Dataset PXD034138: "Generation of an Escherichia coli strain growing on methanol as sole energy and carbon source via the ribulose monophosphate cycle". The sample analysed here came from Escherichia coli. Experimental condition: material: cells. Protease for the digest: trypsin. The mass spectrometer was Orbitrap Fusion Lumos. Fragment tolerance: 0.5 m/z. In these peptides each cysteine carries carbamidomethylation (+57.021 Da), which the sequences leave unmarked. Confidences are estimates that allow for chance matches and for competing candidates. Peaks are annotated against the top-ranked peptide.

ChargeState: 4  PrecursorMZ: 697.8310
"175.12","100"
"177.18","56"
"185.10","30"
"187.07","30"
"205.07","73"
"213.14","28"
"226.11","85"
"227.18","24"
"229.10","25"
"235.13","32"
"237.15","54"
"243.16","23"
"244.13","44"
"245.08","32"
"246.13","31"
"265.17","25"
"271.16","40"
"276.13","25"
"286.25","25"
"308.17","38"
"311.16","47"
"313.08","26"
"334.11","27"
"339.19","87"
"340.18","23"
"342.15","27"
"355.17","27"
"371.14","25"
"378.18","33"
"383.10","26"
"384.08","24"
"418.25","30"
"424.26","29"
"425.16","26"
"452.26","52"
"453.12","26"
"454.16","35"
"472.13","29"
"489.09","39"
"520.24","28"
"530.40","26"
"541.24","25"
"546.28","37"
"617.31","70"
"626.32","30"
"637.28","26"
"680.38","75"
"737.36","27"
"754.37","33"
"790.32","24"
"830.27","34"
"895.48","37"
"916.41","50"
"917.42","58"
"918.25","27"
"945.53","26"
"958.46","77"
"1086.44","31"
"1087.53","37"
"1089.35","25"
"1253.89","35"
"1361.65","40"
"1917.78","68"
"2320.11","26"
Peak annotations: y3 489.09 | y4 546.28 | y5 617.31 | y6 754.37 | y8 958.46 | b2 205.07 | b3 334.11 | b15^2 916.41 | y2-NH3 286.25 | y6-NH3 737.36 | b2-H2O 187.07 | a2 177.18 | y9 or b18^2 1086.44
Assignment: FGETYINRENFEAMQGFHAGWRK - probable
Modified residues: none; Intensity explained: 24%; Backbone bonds with an ion: 7 of 22; Species: Escherichia coli; Measured neutral mass: 2787.295 Da; Order not shown by the fragments: F1-G2, T4-Q15, G16-F17, W21-K23